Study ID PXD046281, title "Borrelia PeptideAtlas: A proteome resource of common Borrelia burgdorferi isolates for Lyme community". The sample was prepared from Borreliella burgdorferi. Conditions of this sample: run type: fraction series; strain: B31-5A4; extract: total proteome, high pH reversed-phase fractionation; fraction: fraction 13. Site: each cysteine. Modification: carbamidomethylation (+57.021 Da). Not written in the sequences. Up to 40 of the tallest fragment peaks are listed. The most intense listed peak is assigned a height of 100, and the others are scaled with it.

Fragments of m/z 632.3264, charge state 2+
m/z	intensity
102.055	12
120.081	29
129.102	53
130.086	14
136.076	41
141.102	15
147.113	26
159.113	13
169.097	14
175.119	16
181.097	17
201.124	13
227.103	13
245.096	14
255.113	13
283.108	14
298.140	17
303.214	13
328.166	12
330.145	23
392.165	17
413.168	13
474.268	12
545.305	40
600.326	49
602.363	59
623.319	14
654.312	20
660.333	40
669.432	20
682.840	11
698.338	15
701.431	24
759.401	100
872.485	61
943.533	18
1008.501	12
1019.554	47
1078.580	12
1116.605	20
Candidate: unassigned
Precursor neutral mass: 1262.638 Da